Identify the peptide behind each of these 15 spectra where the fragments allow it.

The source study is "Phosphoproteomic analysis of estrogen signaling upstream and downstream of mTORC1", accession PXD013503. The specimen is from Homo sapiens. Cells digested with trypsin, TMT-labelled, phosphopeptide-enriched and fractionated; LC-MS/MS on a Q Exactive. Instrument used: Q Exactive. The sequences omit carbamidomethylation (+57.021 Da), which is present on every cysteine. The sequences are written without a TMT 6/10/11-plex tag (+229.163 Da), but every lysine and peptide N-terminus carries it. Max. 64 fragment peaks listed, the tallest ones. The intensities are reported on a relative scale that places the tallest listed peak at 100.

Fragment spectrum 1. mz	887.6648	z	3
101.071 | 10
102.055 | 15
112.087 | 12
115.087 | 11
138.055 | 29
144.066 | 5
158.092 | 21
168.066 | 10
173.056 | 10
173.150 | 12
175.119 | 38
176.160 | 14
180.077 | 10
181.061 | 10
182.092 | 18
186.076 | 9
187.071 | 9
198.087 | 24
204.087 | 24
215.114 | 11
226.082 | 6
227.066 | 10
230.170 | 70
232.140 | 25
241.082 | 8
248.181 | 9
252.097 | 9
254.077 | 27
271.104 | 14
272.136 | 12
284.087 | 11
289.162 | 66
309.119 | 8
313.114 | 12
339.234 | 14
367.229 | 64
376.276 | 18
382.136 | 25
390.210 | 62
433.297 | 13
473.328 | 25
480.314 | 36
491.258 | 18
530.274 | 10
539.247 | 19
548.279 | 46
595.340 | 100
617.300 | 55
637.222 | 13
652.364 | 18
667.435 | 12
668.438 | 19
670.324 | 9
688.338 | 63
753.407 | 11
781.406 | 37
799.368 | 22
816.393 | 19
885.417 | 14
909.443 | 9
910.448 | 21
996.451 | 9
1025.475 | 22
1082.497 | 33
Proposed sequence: unknown

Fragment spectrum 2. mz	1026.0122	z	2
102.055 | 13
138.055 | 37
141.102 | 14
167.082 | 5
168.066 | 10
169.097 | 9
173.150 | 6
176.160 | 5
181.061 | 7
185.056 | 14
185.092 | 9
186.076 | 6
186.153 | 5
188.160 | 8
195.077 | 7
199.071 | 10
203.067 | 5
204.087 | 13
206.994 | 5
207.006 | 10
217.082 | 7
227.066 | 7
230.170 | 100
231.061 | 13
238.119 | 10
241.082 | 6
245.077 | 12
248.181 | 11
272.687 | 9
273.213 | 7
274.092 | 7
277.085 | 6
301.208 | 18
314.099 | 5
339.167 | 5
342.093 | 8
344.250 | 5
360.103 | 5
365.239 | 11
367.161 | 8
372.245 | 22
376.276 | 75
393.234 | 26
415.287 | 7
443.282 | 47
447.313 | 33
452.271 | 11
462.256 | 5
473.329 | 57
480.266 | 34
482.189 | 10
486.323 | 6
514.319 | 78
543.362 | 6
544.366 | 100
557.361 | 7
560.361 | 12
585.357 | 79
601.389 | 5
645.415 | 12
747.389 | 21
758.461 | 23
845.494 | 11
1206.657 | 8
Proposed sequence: YSPTS[Phospho]PTYSPTSPK
Posterior probability: 0.70
Not ruled out: YSPT[Phospho]SPTYSPTSPK, probability 0.25
Annotation, assuming the first:
376.276 y1
473.329 y2
560.361 y3
758.461 y5
845.494 y6
1206.657 y9
393.234 b1
480.266 b2
462.256 b2-H2O
747.389 b5-H3PO4
365.239 a1
452.271 a2
230.170 cleaved tag

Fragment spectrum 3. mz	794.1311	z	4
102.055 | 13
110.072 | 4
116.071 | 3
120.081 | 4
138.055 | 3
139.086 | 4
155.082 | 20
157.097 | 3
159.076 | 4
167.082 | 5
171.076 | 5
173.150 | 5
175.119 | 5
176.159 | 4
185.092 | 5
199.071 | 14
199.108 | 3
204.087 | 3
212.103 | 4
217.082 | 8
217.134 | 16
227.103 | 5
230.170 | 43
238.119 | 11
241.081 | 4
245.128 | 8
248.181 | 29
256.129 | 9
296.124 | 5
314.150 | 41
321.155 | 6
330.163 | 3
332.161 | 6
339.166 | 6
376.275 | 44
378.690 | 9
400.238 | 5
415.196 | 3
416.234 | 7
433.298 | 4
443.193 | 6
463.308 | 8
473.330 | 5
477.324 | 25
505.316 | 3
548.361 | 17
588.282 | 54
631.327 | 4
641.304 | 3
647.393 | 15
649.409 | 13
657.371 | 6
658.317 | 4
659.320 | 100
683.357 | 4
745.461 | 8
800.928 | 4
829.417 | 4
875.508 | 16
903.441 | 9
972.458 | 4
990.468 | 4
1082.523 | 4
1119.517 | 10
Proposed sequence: no reliable match

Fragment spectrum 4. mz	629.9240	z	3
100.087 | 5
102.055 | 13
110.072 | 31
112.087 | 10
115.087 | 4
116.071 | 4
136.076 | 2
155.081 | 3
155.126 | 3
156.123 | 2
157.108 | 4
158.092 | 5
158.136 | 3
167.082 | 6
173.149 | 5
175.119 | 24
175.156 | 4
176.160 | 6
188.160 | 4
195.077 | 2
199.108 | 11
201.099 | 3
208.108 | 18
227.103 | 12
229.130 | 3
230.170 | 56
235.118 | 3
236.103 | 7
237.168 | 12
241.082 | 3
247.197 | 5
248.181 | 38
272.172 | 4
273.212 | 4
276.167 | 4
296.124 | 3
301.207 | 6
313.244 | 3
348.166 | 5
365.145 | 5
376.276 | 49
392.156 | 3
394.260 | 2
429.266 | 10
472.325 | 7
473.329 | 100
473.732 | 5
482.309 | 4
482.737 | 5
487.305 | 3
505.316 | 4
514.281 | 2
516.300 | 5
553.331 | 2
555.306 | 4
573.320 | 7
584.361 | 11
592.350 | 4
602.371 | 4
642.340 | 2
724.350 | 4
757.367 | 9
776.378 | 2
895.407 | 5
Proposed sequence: AQSGS[Phospho]DS[Phospho]S[Phospho]PEPK
Posterior probability: 0.98
Not ruled out: none
Precursor mass error: -0.3 ppm
Share of listed intensity explained: 49%
Bonds covered: 7 of 11
Stretches of unproven order: S5-P9
Annotation:
376.276 y1
473.329 y2
237.168 y2++
602.371 y3
301.207 b1
429.266 b2
516.300 b3
573.320 b4
584.361 y3-H2O
555.306 b4-H2O
642.340 b5-H3PO4
757.367 b6-H3PO4
273.212 a1
102.055 Imm-E
230.170 cleaved tag

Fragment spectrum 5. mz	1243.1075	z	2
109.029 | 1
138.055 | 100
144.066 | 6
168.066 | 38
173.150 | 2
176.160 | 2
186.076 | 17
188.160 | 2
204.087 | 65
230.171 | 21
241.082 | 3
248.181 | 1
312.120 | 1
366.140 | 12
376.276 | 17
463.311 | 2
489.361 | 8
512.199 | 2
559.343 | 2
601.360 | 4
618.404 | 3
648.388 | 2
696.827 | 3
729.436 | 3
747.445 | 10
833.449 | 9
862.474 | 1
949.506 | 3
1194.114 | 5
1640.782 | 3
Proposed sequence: unknown

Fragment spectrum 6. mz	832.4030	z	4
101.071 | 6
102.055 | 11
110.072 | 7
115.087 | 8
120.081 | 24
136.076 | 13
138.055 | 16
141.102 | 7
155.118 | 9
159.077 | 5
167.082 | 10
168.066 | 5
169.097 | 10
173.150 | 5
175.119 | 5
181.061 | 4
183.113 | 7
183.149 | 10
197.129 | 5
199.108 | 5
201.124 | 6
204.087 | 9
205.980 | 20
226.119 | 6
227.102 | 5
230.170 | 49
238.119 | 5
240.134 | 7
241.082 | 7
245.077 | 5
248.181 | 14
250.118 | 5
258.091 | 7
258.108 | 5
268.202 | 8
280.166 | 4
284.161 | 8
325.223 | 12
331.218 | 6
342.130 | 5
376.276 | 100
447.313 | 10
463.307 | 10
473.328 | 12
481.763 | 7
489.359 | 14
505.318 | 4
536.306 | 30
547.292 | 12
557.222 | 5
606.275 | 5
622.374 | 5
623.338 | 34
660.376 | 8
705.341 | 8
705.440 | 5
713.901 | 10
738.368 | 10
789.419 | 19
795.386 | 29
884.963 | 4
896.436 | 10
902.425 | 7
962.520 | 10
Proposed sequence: TSEIEPKNS[Phospho]PEDLGLS[Phospho]LTGDSCK via the M+2 peak
Posterior probability: 0.90
Not ruled out: TSEIEPKN[Deamidated]S[Phospho]PEDLGLS[Phospho]LTGDSCK via the M+1 peak, probability 0.05
Share of listed intensity explained: 46%
Bonds covered: 11 of 22
Stretches of unproven order: S2-E3, P6-K7, N8-L17
Annotation, assuming the first:
376.276 y1
536.306 y2
623.338 y3
738.368 y4
795.386 y5
896.436 y6
331.218 b1
547.292 b3
660.376 b4
789.419 b5
622.374 b7++
713.901 b9-H3PO4++
342.130 int PED
102.055 Imm-E
230.170 cleaved tag

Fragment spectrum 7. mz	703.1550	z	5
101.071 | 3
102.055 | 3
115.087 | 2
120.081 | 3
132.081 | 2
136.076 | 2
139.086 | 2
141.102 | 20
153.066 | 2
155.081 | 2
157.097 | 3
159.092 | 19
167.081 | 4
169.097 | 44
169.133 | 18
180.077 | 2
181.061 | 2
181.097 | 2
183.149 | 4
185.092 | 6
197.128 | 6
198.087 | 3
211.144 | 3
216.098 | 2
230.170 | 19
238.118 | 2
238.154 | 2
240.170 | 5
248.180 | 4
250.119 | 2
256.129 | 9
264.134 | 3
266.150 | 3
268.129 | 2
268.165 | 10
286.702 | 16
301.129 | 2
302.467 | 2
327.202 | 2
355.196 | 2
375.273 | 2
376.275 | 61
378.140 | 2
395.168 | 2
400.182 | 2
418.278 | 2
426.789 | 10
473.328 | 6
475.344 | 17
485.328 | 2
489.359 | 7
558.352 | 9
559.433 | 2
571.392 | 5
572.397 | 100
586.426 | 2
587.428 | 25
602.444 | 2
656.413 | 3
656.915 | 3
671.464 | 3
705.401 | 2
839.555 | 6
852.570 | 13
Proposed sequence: unassigned

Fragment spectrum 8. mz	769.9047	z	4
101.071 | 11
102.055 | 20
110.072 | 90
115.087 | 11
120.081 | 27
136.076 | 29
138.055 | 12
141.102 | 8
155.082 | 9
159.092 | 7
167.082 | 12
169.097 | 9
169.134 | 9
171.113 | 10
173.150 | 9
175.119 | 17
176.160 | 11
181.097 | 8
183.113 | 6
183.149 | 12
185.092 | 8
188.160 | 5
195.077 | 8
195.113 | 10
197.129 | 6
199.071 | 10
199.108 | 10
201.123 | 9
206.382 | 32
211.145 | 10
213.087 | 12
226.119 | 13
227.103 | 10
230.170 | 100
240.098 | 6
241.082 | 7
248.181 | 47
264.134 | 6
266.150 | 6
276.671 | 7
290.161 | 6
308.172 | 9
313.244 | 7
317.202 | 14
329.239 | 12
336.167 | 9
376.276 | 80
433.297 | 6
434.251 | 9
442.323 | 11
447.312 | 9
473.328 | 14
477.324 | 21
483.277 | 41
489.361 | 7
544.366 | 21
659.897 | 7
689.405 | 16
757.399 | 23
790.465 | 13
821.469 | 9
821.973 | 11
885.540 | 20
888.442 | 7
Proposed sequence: no reliable match

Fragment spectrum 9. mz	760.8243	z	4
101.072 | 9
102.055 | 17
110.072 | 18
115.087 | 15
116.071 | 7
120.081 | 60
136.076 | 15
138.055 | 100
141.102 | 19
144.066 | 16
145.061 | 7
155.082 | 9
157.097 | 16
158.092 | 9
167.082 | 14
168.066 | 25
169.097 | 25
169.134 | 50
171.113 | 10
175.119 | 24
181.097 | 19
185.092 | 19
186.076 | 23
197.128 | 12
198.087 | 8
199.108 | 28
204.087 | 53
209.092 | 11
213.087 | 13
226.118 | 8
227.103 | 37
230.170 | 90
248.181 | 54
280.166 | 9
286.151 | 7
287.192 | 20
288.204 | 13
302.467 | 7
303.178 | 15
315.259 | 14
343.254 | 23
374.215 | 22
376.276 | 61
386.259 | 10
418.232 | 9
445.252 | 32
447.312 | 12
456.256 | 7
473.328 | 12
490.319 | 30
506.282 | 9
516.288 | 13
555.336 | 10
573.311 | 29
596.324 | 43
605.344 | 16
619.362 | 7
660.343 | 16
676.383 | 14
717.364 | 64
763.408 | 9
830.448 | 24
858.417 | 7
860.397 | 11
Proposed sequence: unknown

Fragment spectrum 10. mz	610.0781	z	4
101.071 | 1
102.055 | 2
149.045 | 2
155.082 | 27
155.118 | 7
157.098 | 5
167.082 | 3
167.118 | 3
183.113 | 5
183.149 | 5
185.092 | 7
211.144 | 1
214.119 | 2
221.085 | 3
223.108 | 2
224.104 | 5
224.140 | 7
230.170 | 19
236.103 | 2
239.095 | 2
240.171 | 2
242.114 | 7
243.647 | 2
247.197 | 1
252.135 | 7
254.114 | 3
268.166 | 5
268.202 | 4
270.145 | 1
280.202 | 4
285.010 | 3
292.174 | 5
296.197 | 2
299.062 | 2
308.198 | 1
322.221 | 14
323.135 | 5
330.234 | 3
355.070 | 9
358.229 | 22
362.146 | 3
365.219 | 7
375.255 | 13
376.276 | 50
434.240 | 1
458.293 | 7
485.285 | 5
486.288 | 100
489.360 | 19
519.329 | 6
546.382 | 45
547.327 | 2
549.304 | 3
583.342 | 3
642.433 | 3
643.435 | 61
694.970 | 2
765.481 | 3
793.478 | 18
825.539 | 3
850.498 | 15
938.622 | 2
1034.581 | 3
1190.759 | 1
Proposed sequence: QQPPLGPSSS[Phospho]LLS[Phospho]LPGLK
Posterior probability: 0.40
Not ruled out: QQPPLGPSS[Phospho]SLLS[Phospho]LPGLK, probability 0.35; QQPPLGPSS[Phospho]S[Phospho]LLSLPGLK, probability 0.10; QQPPLGPS[Phospho]SSLLS[Phospho]LPGLK, probability 0.05
Annotation, assuming the first:
376.276 y1
489.360 y2
546.382 y3
643.435 y4
322.221 y4++
358.229 b1
486.288 b2
583.342 b3
793.478 b5
850.498 b6
1034.581 b8
825.539 y6-H3PO4
938.622 y7-H3PO4
330.234 a1
458.293 a2
765.481 a5
155.082 int GP
157.098 int PS-CO
167.082 int PS-H2O
183.149 int PL-CO
185.092 int PS
211.144 int PL
224.104 int GPS-H2O
242.114 int GPS
268.166 int PLG
308.198 int PPL
365.219 int PPLG
549.304 int PPLGPS
101.071 Imm-Q
230.170 cleaved tag

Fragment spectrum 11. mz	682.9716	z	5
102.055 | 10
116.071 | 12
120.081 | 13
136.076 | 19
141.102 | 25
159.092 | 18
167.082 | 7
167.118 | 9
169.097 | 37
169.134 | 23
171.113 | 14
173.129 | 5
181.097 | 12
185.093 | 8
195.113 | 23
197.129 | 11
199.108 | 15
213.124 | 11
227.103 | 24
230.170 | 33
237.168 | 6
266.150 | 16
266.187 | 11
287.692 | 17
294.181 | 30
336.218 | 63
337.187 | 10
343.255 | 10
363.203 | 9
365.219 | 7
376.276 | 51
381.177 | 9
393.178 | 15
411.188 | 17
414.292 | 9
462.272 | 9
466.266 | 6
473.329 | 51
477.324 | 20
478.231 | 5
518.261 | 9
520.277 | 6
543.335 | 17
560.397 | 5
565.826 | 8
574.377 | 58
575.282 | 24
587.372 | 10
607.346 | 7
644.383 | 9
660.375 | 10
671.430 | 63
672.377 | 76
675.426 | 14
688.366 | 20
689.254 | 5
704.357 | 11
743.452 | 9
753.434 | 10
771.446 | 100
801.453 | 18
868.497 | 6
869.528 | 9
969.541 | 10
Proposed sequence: no reliable match

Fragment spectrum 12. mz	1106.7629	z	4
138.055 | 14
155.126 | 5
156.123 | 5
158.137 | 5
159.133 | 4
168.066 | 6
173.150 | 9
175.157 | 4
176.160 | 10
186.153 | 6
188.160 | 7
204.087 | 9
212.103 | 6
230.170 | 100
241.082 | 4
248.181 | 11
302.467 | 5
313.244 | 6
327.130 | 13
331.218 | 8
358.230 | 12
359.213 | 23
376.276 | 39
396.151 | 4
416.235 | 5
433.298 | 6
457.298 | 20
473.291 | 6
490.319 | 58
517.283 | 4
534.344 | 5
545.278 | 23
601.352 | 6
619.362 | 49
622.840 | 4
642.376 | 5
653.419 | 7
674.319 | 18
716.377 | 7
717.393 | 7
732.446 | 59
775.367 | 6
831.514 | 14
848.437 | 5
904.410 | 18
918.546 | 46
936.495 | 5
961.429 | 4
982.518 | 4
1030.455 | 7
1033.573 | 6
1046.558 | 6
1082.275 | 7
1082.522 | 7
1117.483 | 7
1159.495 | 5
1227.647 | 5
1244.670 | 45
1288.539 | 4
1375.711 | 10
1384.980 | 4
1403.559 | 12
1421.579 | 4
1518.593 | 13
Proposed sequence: EGEETEGS[Phospho]EEDDKENDKTEEMPNDSVLENK via the M+1 peak
Posterior probability: 0.98
Not ruled out: none
Share of listed intensity explained: 76%
Bonds covered: 18 of 29
Stretches of unproven order: S8-D12, K13-D16, K17-E20, P22-N23
Annotation:
376.276 y1
490.319 y2
619.362 y3
732.446 y4
831.514 y5
918.546 y6
1033.573 y7
1244.670 y9
622.840 y9++
1375.711 y10
1046.558 y14++
936.495 y18+++
359.213 b1
416.235 b2
545.278 b3
674.319 b4
775.367 b5
904.410 b6
961.429 b7
473.291 y2-NH3
601.352 y3-H2O
1227.647 y9-NH3
1030.455 b8-H3PO4
1159.495 b9-H3PO4
1288.539 b10-H3PO4
1403.559 b11-H3PO4
1518.593 b12-H3PO4
1117.483 b16-H3PO4++
331.218 a1
212.103 int PN
327.130 int PND
716.377 int DKEN
717.393 int KTEE
230.170 cleaved tag

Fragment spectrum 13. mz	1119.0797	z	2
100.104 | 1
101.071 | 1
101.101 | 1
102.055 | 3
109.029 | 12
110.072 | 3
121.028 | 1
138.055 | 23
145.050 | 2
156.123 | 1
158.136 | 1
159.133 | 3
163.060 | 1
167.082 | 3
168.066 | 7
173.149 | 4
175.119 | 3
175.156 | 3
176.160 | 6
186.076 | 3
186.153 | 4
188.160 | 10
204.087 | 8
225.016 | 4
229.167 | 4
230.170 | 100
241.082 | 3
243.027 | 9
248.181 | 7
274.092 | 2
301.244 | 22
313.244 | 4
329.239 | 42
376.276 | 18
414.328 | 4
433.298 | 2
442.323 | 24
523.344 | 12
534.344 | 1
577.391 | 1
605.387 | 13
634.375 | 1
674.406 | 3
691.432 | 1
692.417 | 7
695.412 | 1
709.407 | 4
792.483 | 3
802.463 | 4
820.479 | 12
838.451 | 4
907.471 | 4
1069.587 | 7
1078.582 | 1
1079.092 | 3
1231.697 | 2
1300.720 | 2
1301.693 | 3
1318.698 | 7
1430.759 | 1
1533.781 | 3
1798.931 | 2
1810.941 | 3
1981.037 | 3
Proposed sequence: VIYSQPSARS[Phospho]EGEFK via the M+1 peak
Posterior probability: 0.95
Not ruled out: none
Share of listed intensity explained: 66%
Bonds covered: 10 of 14
Stretches of unproven order: P6-R9, G12-E13
Annotation:
376.276 y1
523.344 y2
709.407 y4
838.451 y5
329.239 b1
442.323 b2
605.387 b3
692.417 b4
820.479 b5
1231.697 b9
634.375 y3-H2O
907.471 y6-H3PO4
1318.698 y10-H3PO4
1533.781 y12-H3PO4
674.406 b4-H2O
802.463 b5-H2O
1300.720 b10-H3PO4
301.244 a1
414.328 a2
577.391 a3
792.483 a5
1069.587 precursor-H3PO4++
101.071 Imm-Q
102.055 Imm-E
230.170 cleaved tag

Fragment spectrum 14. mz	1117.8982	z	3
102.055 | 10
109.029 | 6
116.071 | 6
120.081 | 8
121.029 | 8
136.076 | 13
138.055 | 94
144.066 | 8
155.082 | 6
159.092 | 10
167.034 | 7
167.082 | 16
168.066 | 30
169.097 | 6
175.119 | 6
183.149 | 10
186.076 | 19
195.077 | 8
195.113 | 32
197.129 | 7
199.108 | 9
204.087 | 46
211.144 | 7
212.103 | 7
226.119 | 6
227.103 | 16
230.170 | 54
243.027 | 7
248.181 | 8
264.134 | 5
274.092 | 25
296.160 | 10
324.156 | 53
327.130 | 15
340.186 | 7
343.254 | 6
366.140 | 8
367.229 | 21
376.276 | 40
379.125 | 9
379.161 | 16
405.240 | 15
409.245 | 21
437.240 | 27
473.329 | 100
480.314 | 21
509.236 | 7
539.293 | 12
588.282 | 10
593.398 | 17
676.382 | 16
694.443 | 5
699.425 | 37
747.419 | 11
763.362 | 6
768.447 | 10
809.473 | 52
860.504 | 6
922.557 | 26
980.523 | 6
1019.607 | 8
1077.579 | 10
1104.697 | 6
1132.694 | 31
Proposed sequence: HLLTDLPLPPELPGGDLS[Phospho]PPDS[Phospho]PEPK via the M+2 peak
Posterior probability: 0.99
Not ruled out: none
Share of listed intensity explained: 52%
Bonds covered: 12 of 25
Stretches of unproven order: P9-S18, P19-S22, P23-E24
Annotation:
376.276 y1
473.329 y2
699.425 y4
588.282 y8++
367.229 b1
480.314 b2
593.398 b3
694.443 b4
809.473 b5
405.240 b5++
922.557 b6
1019.607 b7
1132.694 b8
768.447 y5-H3PO4
980.523 y7-H3PO4
1077.579 y8-H3PO4
539.293 y8-H3PO4++
1104.697 a8
212.103 int PGG
324.156 int PPE
327.130 int PGGD
340.186 int PEL
437.240 int LPPE
102.055 Imm-E
230.170 cleaved tag

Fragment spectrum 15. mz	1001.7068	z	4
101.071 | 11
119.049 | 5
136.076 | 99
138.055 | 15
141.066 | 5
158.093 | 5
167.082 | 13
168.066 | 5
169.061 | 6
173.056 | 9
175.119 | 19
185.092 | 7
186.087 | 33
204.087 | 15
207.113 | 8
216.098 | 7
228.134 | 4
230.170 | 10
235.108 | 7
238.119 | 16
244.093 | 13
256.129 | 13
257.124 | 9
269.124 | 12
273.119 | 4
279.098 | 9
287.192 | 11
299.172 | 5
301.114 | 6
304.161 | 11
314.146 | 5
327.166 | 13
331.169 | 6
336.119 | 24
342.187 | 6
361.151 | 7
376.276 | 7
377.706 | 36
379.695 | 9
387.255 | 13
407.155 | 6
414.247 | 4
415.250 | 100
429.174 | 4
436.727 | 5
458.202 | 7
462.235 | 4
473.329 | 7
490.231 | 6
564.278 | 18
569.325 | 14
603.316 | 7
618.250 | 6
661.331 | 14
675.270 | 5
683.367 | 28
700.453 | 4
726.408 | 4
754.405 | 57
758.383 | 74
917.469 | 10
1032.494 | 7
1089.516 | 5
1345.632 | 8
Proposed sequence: unassigned